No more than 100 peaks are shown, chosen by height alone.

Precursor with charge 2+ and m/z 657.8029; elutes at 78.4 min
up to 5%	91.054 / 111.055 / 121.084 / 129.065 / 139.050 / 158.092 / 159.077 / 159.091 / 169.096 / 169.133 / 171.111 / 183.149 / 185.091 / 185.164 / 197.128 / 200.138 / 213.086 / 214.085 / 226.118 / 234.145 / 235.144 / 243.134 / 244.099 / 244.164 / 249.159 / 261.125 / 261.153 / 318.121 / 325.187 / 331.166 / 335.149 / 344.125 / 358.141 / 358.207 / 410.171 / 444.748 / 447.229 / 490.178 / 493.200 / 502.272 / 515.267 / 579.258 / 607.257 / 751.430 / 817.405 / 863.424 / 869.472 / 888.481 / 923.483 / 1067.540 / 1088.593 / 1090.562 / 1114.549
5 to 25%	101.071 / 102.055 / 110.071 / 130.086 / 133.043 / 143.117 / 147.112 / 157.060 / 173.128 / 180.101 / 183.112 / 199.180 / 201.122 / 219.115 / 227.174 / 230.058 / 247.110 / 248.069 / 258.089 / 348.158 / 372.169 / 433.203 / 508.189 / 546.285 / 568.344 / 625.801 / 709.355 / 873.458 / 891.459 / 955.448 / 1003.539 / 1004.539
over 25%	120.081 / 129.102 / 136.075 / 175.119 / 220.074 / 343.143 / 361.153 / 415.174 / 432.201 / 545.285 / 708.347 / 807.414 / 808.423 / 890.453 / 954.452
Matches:
* C(+57.02)SLM(+15.99)VYIPC(+57.02)R (confidence 99%)
Chemical formula: C55H91N15O16S3 | Monoisotopic mass: 1313.5930 Da | Backbone bonds with an ion: 8 of 9 | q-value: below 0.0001 | Observed mass: 1313.591 Da
Peak identities:
432.201  y3
708.347  y5
807.414  y6
890.453  y7-CH4SO
545.285  y4
361.153  b3
415.174  y3-NH3
136.075  imm. Y
175.119  y1
343.143  b3-H2O
954.452  y7
220.074  a2
808.423  y6 isotope
248.069  b2
1003.539  y8-CH4SO
709.355  y5 isotope
508.189  b4
133.043  a1
891.459  y7-CH4SO isotope
230.058  b2-H2O
433.203  y3 isotope
201.122  internal SL
546.285  y4 isotope
183.112  internal SL-H2O
219.115  internal M(+15.99)V-CO
258.089  internal PC(+57.02)
1004.539  y8-CH4SO isotope
625.801  parent-CH4SO++
955.448  y7 isotope
173.128  internal SL-CO
348.158  internal SLM(+15.99)
247.110  internal M(+15.99)V
335.149  y2
261.125  internal LM(+15.99)
607.257  b5
318.121  y2-NH3
1090.562  y9-CH4SO
579.258  a5
158.092  y1-NH3
410.171  internal M(+15.99)VY
490.178  b4-H2O
1067.540  y8
447.229  internal SLM(+15.99)V

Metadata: The specimen is from Mytilus edulis. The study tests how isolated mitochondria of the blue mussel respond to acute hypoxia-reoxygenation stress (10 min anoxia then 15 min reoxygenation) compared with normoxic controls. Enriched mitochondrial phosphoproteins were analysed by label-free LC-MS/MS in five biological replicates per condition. The sample: material: digestive gland mitochondria; extract: phosphoprotein enrichment; treatment: normoxic control. The proteins underwent trypsin digestion. Data were collected on Q Exactive.